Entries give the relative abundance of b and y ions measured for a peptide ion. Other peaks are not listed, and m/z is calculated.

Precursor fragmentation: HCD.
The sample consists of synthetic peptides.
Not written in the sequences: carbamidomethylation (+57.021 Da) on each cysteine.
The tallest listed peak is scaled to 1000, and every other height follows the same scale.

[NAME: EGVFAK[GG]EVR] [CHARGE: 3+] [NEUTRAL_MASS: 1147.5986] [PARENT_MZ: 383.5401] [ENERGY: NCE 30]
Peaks
- 175.119,320 (y1)
- 187.071,110 (b2)
- 274.187,600 (y2)
- 286.140,40 (b3)
- 323.188,170 (y4++)
- 358.706,250 (y5++)
- 403.230,1000 (y3)
- 432.240,160 (y6++)
- 645.368,330 (y4)
- 716.405,290 (y5)
- 863.473,60 (y6)
//

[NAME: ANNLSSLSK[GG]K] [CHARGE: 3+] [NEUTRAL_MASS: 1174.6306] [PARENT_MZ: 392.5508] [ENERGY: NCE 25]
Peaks
- 147.113,130 (y1)
- 186.087,390 (b2)
- 238.645,50 (y3++)
- 295.187,60 (y4++)
- 300.130,210 (b3)
- 338.703,50 (y5++)
- 382.219,90 (y6++)
- 389.251,170 (y2)
- 413.214,160 (b4)
- 438.761,100 (y7++)
- 476.283,1000 (y3)
- 495.783,50 (y8++)
- 500.246,30 (b5)
- 587.278,70 (b6)
- 589.367,320 (y4)
- 676.399,490 (y5)
- 763.431,720 (y6)
- 876.515,100 (y7)
//

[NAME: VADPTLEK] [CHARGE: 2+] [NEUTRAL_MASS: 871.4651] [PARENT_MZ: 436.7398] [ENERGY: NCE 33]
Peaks
- 147.113,190 (y1)
- 171.113,300 (b2)
- 276.155,140 (y2)
- 286.140,90 (b3)
- 294.174,140 (y5++)
- 389.239,190 (y3)
- 490.287,130 (y4)
- 587.340,1000 (y5)
- 702.367,260 (y6)
- 773.404,300 (y7)
//

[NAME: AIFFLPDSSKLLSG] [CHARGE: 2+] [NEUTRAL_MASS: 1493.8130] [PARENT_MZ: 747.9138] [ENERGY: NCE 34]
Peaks
- 163.071,100 (y2)
- 185.128,480 (b2)
- 276.155,10 (y3)
- 332.197,1000 (b3)
- 452.243,100 (y9++)
- 479.265,310 (b4)
- 508.785,30 (y10++)
- 517.334,60 (y5)
- 604.366,30 (y6)
- 691.398,60 (y7)
- 806.425,30 (y8)
- 903.478,460 (y9)
- 1016.562,70 (y10)
- 1163.631,30 (y11)
- 1219.672,30 (b11)
- 1310.699,10 (y12)
//

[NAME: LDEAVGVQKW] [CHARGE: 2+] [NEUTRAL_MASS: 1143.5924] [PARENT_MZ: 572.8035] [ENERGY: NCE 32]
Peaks
- 205.097,150 (y1)
- 229.118,940 (b2)
- 333.192,550 (y2)
- 358.161,500 (b3)
- 429.198,470 (b4)
- 461.251,300 (y3)
- 528.266,60 (b5)
- 560.319,100 (y4)
- 585.288,80 (b6)
- 617.341,1000 (y5)
- 684.356,50 (b7)
- 716.409,500 (y6)
- 787.446,410 (y7)
- 812.415,20 (b8)
- 916.489,400 (y8)
- 1031.516,400 (y9)
//

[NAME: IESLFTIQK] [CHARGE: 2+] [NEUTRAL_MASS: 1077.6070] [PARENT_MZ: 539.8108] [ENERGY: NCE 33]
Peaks
- 147.113,130 (y1)
- 243.134,510 (b2)
- 275.171,230 (y2)
- 330.166,140 (b3)
- 388.255,140 (y3)
- 489.303,240 (y4)
- 636.372,400 (y5)
- 691.366,20 (b6)
- 749.456,160 (y6)
- 836.488,1000 (y7)
- 932.509,20 (b8)
- 965.530,250 (y8)
//

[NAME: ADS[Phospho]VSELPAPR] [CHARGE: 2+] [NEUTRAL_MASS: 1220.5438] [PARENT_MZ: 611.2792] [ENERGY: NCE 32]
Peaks
- 175.119,30 (y1)
- 187.071,60 (b2)
- 272.172,110 (y2)
- 343.209,60 (y3)
- 354.070,60 (b3)
- 440.262,1000 (y4)
- 553.346,350 (y5)
- 682.388,240 (y6)
- 769.420,970 (y7)
- 868.489,90 (y8)
- 1035.487,20 (y9)
//

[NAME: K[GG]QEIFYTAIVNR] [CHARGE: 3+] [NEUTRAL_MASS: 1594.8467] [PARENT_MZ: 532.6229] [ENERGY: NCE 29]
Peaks
- 175.119,120 (y1)
- 251.161,50 (y4++)
- 289.162,130 (y2)
- 337.203,60 (y6++)
- 371.204,110 (b2)
- 380.703,20 (b5++)
- 388.230,790 (y3)
- 462.235,30 (b6++)
- 500.246,130 (b3)
- 501.314,1000 (y4)
- 512.759,70 (b7++)
- 572.352,940 (y5)
- 613.330,390 (b4)
- 673.399,740 (y6)
- 760.399,760 (b5)
- 836.462,240 (y7)
- 923.462,310 (b6)
- 983.531,40 (y8)
- 1095.547,130 (b8)
//

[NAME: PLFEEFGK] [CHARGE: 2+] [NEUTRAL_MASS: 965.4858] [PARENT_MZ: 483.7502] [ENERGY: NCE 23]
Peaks
- 147.113,20 (y1)
- 204.134,30 (y2)
- 211.144,420 (b2)
- 351.203,70 (y3)
- 358.213,50 (b3)
- 435.224,10 (y7++)
- 480.245,50 (y4)
- 487.255,30 (b4)
- 609.288,110 (y5)
- 616.298,40 (b5)
- 756.356,1000 (y6)
- 763.366,20 (b6)
- 869.440,300 (y7)
//

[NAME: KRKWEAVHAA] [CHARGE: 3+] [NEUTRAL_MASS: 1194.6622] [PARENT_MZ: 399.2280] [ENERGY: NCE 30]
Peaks
- 161.092,470 (y2)
- 285.203,60 (b2)
- 298.151,210 (y3)
- 299.153,30 (y6++)
- 300.192,60 (b4++)
- 364.714,100 (b5++)
- 397.219,70 (y4)
- 400.232,140 (b6++)
- 413.298,70 (b3)
- 449.767,740 (b7++)
- 468.257,130 (y5)
- 518.296,1000 (b8++)
- 534.291,50 (y9++)
- 553.815,30 (b9++)
- 597.299,70 (y6)
- 599.378,20 (b4)
- 728.420,30 (b5)
- 799.457,50 (b6)
- 898.526,110 (b7)
//

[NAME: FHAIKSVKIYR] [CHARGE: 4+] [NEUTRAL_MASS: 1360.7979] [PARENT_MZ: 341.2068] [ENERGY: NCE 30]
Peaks
- 175.119,1000 (y1)
- 226.137,20 (y3++)
- 285.135,440 (b2)
- 290.184,110 (y4++)
- 338.182,590 (y2)
- 339.719,40 (y5++)
- 342.215,20 (b9+++)
- 342.695,20 (b6++)
- 356.172,410 (b3)
- 359.897,10 (y9+++)
- 383.235,150 (y6++)
- 405.584,180 (y10+++)
- 447.282,90 (y7++)
- 451.266,440 (y3)
- 456.277,20 (b8++)
- 469.256,50 (b4)
- 503.824,20 (y8++)
- 539.343,40 (y9++)
- 579.361,300 (y4)
- 678.430,50 (y5)
- 684.383,20 (b6)
- 765.462,80 (y6)
- 893.557,10 (y7)
//

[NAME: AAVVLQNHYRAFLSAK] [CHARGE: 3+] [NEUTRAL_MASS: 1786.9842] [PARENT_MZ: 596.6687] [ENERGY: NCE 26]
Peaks
- 143.081,130 (b2)
- 147.113,40 (y1)
- 218.150,20 (y2)
- 242.150,280 (b3)
- 305.182,10 (y3)
- 341.218,110 (b4)
- 454.302,20 (b5)
- 478.272,20 (y8++)
- 546.801,10 (y9++)
- 603.823,100 (y10++)
- 667.852,340 (y11++)
- 724.394,930 (y12++)
- 773.928,1000 (y13++)
- 821.447,20 (b15++)
- 823.462,490 (y14++)
- 858.981,50 (y15++)
//